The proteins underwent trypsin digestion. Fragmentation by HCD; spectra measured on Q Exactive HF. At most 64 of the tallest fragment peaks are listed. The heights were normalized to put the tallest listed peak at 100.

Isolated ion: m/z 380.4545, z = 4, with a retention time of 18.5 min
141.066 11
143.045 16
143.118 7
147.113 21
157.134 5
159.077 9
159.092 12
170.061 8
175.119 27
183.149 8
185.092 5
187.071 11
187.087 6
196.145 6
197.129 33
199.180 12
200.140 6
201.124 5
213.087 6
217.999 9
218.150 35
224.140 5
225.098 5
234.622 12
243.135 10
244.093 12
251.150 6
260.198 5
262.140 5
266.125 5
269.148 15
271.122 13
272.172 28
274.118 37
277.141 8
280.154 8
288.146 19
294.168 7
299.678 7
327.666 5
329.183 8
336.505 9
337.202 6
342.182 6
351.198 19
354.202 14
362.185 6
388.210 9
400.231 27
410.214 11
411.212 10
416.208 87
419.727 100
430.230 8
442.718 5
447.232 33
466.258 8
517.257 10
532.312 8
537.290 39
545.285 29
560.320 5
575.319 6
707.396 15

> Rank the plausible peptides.
MRQPLGEGLHQPR
How sure: 99%

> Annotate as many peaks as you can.
175.119 = y1+, 244.093 = int. GEG, 269.148 = y4++, 271.122 = b2-NH3+, 272.172 = y2+, 288.146 = b2+, 354.202 = y6++, 388.210 = a3+, 400.231 = y3+, 416.208 = b3+, 447.232 = y8++, 537.290 = y4+, 707.396 = y6+

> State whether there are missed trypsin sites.
1: after R2.

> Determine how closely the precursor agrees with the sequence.
Calculated m/z 380.4544 implies an error of +0.2 ppm.